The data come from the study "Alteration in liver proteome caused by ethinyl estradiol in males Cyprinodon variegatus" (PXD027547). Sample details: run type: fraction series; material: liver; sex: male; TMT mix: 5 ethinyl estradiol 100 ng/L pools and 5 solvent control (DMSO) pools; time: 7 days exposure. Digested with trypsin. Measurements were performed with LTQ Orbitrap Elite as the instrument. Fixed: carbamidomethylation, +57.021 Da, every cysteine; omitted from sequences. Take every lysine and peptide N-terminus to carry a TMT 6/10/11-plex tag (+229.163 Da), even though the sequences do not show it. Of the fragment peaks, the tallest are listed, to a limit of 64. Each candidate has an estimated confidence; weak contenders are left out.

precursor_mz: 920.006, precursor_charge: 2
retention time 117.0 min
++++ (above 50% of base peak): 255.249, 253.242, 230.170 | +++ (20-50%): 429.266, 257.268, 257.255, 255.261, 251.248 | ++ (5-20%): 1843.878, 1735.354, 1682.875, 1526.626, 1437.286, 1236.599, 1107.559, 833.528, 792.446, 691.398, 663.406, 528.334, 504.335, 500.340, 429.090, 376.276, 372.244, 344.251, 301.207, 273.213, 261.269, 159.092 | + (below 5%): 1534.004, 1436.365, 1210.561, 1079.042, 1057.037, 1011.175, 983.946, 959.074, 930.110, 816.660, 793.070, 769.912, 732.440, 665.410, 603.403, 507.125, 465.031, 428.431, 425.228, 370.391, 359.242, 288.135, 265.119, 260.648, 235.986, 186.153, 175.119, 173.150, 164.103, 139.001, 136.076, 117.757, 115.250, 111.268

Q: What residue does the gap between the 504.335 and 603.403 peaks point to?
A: The spacing comes out at 99.068. That corresponds to valine (V), residue mass 99.068.

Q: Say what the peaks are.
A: 376.276 y1, 504.335 y2, 603.403 y3, 732.440 y4, 769.912 y11^2, 301.207 b1, 372.244 b2, 429.266 b3, 528.334 b4, 691.398 b5, 792.446 b6, 1107.559 b8, 1236.599 b9, 273.213 a1, 344.251 a2, 500.340 a4, 663.406 a5, 136.076 imm(Y), 159.092 imm(W), 230.170 cleaved tag

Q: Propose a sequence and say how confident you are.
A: {"AAGVYTWEEVQK": 0.99}

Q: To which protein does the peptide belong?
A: acyl-CoA (8-3)-desaturase (A0A3Q2DR83), residues 18 to 29 (shared; other genes: 3).

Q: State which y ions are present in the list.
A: y1, y2, y3, y4 and y11.